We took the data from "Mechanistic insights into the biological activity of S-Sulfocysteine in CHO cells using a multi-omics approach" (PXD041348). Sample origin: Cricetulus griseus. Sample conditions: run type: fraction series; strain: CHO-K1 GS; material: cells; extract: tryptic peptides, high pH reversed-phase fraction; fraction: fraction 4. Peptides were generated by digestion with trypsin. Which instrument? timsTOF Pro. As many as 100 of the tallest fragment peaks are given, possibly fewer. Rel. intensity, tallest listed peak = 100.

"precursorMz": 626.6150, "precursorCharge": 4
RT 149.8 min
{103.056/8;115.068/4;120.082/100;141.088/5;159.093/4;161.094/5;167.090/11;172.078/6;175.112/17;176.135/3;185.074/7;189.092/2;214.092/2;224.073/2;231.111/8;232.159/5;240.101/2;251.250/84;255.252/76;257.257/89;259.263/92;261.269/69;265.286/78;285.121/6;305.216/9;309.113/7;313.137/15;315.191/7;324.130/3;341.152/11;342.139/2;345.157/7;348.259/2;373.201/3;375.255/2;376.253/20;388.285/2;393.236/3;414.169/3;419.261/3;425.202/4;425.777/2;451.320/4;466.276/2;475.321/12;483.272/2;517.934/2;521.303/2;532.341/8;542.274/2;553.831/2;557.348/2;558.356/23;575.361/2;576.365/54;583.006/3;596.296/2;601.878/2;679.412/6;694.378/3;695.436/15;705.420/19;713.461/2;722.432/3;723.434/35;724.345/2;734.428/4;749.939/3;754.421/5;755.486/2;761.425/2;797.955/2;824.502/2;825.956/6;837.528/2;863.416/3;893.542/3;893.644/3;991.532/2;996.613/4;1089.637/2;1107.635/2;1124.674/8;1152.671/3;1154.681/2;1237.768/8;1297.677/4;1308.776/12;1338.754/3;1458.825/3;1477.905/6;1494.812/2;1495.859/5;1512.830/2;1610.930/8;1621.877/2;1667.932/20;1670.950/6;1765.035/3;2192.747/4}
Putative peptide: (tmtpro)-AVTFIGNSTAIQELFK(tmtpro)R
Match probability: 99%
Modified residues: a TMTpro tag on the N-terminus and a TMTpro tag on K16
Chemical formula: C102[13C]14H189N25[15N]4O31
Theoretical neutral mass: 2502.4455 Da
Explained intensity: 32%
Bonds covered: 11 of 16
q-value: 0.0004
Measured neutral mass: 2502.431 Da
Fragment annotation: 996.613 y5; 1124.674 y6; 1237.768 y7; 1308.776 y8; 705.420 y9++; 1610.930 y11; 1667.932 y12; 376.253 b1; 475.321 b2; 576.365 b3; 723.434 b4; 893.542 b6; 425.777 y4-NH3++; 1107.635 y6-NH3; 553.831 y6-H2O++; 825.956 y12-NH3++; 558.356 b3-H2O; 348.259 a1; 695.436 a4; 120.082 immonium F; 305.216 cleaved tag